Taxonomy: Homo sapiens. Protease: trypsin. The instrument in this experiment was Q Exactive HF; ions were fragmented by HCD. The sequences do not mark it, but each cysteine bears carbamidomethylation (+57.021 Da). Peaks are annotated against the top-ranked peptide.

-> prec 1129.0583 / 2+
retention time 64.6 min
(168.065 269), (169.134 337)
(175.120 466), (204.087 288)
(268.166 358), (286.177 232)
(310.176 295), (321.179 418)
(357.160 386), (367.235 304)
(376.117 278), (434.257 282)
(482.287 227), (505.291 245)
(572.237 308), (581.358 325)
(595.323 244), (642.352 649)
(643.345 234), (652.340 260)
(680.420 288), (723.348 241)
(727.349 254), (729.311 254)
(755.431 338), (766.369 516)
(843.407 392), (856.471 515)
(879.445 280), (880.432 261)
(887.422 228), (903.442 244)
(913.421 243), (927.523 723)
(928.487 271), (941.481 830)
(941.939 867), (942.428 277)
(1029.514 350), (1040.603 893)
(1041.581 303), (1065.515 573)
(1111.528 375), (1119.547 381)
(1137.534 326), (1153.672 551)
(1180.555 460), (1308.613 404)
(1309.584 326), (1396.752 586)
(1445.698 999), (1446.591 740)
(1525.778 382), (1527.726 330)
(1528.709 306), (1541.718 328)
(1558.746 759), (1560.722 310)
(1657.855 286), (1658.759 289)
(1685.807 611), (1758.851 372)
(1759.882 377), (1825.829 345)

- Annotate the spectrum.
  321.179: y3 +SSK; 434.257: y4 +I; 505.291: y5 +A; 642.352: y6 +H; 755.431: y7 +L; 856.471: y8 +T; 927.523: y9 +A; 1040.603: y10 +L; 1153.672: y11 +I; 1396.752: y13 +NE; 1685.807: y15 +CE; 843.407: y15++; 941.481: y17++ +PV; 376.117: b3 +MED; 572.237: b5 +PV

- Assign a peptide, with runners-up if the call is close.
  MEDPVCENEILATLHAISSK
Confidence: confident

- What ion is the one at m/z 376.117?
  What appears at m/z 376.117 is b3, namely the first 3 residues (MED), charge 1+.